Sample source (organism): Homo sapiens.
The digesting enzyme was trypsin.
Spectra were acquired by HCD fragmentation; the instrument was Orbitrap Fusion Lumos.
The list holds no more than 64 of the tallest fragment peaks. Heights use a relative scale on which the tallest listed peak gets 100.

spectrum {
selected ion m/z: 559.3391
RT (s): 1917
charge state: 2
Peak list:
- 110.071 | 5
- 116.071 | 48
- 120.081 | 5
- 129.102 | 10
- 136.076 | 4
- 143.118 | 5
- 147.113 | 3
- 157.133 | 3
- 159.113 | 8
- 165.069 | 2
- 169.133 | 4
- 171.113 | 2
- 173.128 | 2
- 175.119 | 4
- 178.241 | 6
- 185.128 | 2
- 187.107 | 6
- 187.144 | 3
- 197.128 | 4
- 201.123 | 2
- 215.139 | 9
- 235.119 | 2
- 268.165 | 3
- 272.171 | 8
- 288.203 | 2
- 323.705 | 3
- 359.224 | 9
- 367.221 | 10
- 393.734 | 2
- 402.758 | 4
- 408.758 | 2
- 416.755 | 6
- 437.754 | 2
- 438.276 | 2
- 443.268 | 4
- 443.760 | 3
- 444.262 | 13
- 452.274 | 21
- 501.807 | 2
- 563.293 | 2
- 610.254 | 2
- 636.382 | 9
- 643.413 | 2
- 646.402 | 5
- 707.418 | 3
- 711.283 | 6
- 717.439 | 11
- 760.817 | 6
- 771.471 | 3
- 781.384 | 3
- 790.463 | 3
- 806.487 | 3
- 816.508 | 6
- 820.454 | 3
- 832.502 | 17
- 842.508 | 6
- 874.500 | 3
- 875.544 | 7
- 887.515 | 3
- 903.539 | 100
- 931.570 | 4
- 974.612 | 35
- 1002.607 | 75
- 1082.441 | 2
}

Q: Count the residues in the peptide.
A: 9 residues long.

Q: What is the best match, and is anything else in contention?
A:
1) LTLM(ox)LLELR - 85%

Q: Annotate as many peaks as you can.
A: 903.539: y7+ | 452.274: y7++ | 215.139: b2+ | 175.119: y1+ | 443.268: y7-H2O++ | 197.128: b2-H2O+ | 443.760: y7-NH3++ | 187.144: a2+ | 643.413: y5+ | 288.203: y2+